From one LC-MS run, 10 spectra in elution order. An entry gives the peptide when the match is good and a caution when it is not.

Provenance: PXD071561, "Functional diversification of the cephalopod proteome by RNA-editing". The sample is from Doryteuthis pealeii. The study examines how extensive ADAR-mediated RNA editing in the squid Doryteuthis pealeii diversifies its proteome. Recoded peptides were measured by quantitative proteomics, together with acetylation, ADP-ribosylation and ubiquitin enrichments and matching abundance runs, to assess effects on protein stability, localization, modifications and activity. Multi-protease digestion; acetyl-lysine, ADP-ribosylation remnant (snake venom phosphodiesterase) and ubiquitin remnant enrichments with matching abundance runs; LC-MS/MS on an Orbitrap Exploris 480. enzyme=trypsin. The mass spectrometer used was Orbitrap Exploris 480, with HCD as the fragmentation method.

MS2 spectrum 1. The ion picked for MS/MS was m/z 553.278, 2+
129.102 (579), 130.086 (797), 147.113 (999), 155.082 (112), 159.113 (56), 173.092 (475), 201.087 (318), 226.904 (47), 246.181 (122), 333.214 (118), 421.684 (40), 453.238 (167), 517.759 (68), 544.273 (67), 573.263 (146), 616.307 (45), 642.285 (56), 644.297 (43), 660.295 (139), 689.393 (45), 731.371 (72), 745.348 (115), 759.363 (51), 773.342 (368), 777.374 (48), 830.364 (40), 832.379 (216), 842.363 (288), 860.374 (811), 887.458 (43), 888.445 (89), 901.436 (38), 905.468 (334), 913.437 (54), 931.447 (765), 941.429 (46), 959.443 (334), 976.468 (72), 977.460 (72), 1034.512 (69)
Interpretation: AESERAESVK (confident)
Modified residues: none
Explained intensity: 90%
Cleavages seen: 8 of 9
Order taken from the database: S3-E4
Explained peaks: y1-18 at 129.102, y1-17 at 130.086, y1 at 147.113, a2 at 173.092, b2 at 201.087, y2 at 246.181, y3 at 333.214, b8-18^2 at 421.684, y8^2 at 453.238, y9^2 at 517.759, p-18^2 at 544.273, b5 at 573.263, a6 at 616.307, b6 at 644.297, y6 at 689.393, a7 at 745.348, b7 at 773.342, a8 at 832.379, b8-18 at 842.363, b8 at 860.374, y8-18 at 887.458, y8-17 at 888.445, y8 at 905.468, a9 at 931.447, b9-18 at 941.429, b9 at 959.443, y9 at 1034.512

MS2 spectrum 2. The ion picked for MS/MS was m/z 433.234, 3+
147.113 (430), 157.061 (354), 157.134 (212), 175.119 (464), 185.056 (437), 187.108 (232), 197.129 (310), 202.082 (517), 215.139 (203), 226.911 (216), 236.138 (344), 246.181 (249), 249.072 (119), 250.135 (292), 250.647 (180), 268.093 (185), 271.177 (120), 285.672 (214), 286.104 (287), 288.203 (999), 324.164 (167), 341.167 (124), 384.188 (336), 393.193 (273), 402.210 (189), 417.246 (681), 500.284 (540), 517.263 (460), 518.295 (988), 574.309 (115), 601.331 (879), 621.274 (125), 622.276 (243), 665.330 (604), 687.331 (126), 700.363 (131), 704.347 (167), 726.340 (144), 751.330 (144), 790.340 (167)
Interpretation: SARSPVTSEHVK (probable)
Modified residues: none
Explained intensity: 10%
Cleavages seen: 5 of 11
Order taken from the database: S1-S4, T7-H10
Explained peaks: y1 at 147.113, y2 at 246.181, b5^2 at 250.135, b4 at 402.210, y6 at 700.363

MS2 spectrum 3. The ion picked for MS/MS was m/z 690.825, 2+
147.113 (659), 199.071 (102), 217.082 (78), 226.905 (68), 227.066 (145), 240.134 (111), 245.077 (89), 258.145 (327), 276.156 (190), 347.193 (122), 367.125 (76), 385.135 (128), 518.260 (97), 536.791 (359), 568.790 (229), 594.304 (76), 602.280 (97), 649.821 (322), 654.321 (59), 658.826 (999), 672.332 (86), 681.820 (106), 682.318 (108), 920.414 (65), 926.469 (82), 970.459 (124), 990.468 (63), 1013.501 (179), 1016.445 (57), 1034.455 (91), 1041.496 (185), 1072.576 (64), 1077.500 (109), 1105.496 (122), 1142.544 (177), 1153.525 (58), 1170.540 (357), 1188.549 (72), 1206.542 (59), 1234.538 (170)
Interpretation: EDGTLRTM[+15.9949]NAEK (confident)
Modified residues: oxidation on M8
Explained intensity: 76%
Cleavages seen: 6 of 11
Order taken from the database: E1-D2, G3-R6, T7-M8
Explained peaks: y1 at 147.113, a2 at 217.082, b2-18 at 227.066, b2 at 245.077, y2-18 at 258.145, y2 at 276.156, y3 at 347.193, b4-18 at 385.135, y10-64^2 at 536.791, y10^2 at 568.790, b6-18 at 654.321, p-64^2 at 658.826, b6 at 672.332, p-18^2 at 681.820, p-17^2 at 682.318, b8 at 920.414, b9-64 at 970.459, b9-18 at 1016.445, b9 at 1034.455, b10-64 at 1041.496, y10-64 at 1072.576, a10 at 1077.500, b10 at 1105.496, b11-64 at 1170.540, a11 at 1206.542, b11 at 1234.538

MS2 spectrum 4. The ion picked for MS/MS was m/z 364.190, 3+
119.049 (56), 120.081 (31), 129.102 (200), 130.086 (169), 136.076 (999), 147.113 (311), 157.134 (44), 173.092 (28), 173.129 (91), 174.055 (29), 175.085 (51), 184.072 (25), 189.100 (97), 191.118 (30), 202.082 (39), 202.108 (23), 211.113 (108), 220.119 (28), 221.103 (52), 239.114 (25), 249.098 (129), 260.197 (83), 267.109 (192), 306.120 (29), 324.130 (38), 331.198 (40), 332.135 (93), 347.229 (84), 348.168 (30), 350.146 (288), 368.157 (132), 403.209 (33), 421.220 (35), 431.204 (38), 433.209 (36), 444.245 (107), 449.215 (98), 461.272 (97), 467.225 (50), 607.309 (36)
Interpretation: EHTVYNSLK (confident)
Modified residues: none
Explained intensity: 75%
Cleavages seen: 7 of 8
Order taken from the database: E1-H2
Explained peaks: y1-18 at 129.102, y1-17 at 130.086, Y immonium at 136.076, y1 at 147.113, internal NS-18 at 184.072, internal NS at 202.082, a2 at 239.114, b2-18 at 249.098, y2 at 260.197, b2 at 267.109, y3 at 347.229, b3-18 at 350.146, b3 at 368.157, y4-17 at 444.245, b4-18 at 449.215, y4 at 461.272, b4 at 467.225, y5-17 at 607.309

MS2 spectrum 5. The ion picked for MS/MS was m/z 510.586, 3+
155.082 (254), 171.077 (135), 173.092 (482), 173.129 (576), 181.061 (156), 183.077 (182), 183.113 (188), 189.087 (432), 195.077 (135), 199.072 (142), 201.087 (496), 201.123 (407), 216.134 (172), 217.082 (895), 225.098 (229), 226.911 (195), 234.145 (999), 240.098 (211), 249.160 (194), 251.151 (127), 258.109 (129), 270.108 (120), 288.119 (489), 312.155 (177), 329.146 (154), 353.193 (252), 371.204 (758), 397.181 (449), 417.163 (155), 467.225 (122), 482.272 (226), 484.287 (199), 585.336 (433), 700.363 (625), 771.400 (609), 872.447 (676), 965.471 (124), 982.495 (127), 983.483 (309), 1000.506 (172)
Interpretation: LSEAEQTADTLHSK (confident)
Modified residues: none
Explained intensity: 88%
Cleavages seen: 9 of 13
Order taken from the database: L1-S2, E3-E5, S13-K14
Explained peaks: internal TA-18 at 155.082, internal TA at 173.092, a2 at 173.129, internal EA-18 at 183.077, b2-18 at 183.113, internal SE-28 at 189.087, internal SE-18 at 199.072, internal EA at 201.087, b2 at 201.123, y2-18 at 216.134, internal SE at 217.082, internal HS at 225.098, y2 at 234.145, internal EQ-18 at 240.098, internal LH at 251.151, internal EQ at 258.109, internal SEA-18 at 270.108, internal SEA at 288.119, b3-18 at 312.155, internal AEQ at 329.146, y3-18 at 353.193, y3 at 371.204, internal SEAE at 417.163, internal DTLH at 467.225, y4 at 484.287, y5 at 585.336, y6 at 700.363, y7 at 771.400, y8 at 872.447, y9-18 at 982.495, y9-17 at 983.483, y9 at 1000.506

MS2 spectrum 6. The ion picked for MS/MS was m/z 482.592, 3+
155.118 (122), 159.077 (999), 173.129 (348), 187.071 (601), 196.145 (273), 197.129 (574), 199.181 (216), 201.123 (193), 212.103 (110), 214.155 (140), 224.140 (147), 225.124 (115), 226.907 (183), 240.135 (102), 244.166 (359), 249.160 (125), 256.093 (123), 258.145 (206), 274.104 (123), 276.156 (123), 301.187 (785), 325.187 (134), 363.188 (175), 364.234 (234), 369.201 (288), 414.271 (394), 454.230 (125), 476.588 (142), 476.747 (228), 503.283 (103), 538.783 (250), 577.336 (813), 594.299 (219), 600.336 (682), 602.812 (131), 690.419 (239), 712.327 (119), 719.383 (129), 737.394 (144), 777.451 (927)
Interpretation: QLQSLRDEISEK (probable)
Modified residues: none
Explained intensity: 16%
Cleavages seen: 4 of 11
Order taken from the database: Q1-L2, S4-I9, E11-K12
Explained peaks: a2 at 214.155, b2-18 at 224.140, b2-17 at 225.124, y2-18 at 258.145, y2 at 276.156, y3 at 363.188, p-18^3 at 476.588, b8-18^2 at 476.747, y9^2 at 538.783, y10-17^2 at 594.299, y10^2 at 602.812

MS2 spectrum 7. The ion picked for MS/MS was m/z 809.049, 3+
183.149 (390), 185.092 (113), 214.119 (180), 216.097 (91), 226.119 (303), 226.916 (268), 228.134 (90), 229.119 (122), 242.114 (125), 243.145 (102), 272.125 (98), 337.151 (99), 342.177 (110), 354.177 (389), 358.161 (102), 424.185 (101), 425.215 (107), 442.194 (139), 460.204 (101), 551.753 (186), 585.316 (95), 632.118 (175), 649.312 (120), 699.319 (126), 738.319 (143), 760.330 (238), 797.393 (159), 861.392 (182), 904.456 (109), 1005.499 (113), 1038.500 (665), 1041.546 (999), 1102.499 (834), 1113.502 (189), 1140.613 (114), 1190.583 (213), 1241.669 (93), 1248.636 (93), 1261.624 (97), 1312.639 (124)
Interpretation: GGVQAEM[+15.9949]APQQPIPGSPDFHAM[+15.9949]K (probable)
Modified residues: oxidation on M7 and oxidation on M22
Explained intensity: 47%
Cleavages seen: 7 of 22
Order taken from the database: G1-V3, A5-A8, P9-Q11, P12-I13, P14-S16, P17-D18, F19-K23
Explained peaks: b3 at 214.119, internal PGS at 242.114, b4 at 342.177, internal PQQ at 354.177, internal APQQ at 425.215, y10^2 at 551.753, y5-64 at 585.316, y5 at 649.312, b8 at 760.330, y7-64 at 797.393, y7 at 861.392, y10-64 at 1038.500, y10 at 1102.499, b11 at 1113.502, y12-64 at 1248.636, y12 at 1312.639

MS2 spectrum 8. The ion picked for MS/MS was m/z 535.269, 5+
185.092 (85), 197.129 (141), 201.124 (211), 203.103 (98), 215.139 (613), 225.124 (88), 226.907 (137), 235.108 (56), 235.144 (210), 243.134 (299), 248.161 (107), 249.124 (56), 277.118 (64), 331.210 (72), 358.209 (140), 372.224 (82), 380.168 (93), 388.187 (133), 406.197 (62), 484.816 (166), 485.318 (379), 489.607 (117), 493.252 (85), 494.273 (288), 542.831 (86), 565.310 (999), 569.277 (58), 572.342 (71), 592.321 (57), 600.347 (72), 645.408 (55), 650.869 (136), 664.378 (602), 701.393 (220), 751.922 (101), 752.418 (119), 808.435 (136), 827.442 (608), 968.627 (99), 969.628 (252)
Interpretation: NQHLVFEVFGHYQQHPLHDQAK (possible)
Explained peaks: y2-17 at 201.124, b3 at 380.168, b4 at 493.252, y14^3 at 569.277, b5 at 592.321, y7 at 808.435

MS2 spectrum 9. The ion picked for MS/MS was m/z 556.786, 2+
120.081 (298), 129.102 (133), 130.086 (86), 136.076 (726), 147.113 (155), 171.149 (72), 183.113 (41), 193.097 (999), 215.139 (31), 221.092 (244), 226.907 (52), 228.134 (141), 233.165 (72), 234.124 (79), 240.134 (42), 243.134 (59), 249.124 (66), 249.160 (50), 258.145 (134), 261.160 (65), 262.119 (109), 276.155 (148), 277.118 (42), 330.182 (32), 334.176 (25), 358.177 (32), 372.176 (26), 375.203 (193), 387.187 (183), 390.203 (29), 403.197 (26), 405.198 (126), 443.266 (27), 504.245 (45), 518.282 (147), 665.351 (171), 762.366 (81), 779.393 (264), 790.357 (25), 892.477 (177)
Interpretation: GYLNFLEEK (confident)
Modified residues: none
Explained intensity: 91%
Cleavages seen: 7 of 8
Order taken from the database: G1-Y2
Explained peaks: F immonium at 120.081, y1-18 at 129.102, y1-17 at 130.086, Y immonium at 136.076, y1 at 147.113, a2 at 193.097, internal LE-28 at 215.139, b2 at 221.092, internal LN at 228.134, internal FL-28 at 233.165, internal NF-28 at 234.124, internal LE at 243.134, y2-18 at 258.145, internal FL at 261.160, internal NF at 262.119, y2 at 276.155, b3 at 334.176, internal LEE at 372.176, internal LNF at 375.203, y3-18 at 387.187, y6^2 at 390.203, y3 at 405.198, internal NFLE at 504.245, y4 at 518.282, y5 at 665.351, y6-17 at 762.366, y6 at 779.393, y7 at 892.477

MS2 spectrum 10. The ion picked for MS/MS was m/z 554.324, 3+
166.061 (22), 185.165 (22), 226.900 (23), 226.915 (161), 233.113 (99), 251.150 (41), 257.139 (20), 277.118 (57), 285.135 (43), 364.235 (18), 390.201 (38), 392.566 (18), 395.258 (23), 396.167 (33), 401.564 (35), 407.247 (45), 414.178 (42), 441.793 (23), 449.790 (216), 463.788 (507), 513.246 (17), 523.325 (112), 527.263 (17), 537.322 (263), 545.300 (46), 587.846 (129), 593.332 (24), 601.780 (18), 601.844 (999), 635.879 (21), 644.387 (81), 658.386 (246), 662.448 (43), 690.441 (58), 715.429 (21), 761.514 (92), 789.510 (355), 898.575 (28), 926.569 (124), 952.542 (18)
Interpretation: LHRLGLVHFELLVD (confident)
Modified residues: none
Explained intensity: 77%
Cleavages seen: 9 of 13
Order taken from the database: L1-H2, L4-L6, V13-D14
Explained peaks: y2 at 233.113, b2 at 251.150, internal HF-28 at 257.139, internal FE at 277.118, internal HF at 285.135, internal FEL at 390.201, b7^2 at 395.258, internal HFE-18 at 396.167, b3 at 407.247, internal HFE at 414.178, b8^2 at 463.788, internal VHFE at 513.246, internal HFEL at 527.263, b9^2 at 537.322, b10-17^2 at 593.332, b10^2 at 601.844, b11^2 at 658.386, a6 at 662.448, b6 at 690.441, a7 at 761.514, b7 at 789.510, a8 at 898.575, b8 at 926.569